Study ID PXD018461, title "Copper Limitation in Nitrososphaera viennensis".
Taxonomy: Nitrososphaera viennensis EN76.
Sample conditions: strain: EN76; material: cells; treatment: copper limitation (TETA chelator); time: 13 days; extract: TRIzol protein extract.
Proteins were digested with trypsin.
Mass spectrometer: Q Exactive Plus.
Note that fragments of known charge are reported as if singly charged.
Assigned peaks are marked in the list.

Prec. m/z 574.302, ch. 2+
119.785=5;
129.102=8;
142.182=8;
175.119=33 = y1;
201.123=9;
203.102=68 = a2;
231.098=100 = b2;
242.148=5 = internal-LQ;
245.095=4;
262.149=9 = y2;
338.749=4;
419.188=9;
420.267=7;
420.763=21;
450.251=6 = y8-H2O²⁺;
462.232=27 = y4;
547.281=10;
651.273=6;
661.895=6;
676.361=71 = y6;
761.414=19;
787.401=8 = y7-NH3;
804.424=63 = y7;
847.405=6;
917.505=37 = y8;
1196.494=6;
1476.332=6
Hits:
  TELQTLAESR (prob. 99%)
Intensity explained: 76%
Protein: Archaeal A1A0-type ATP synthase, subunit C (atpC, A0A060HTY0)
Residues: 28-37
Measured neutral mass: 1146.589 Da
Residues whose order the peaks leave open: T1-E2, T5-L6, A7-E8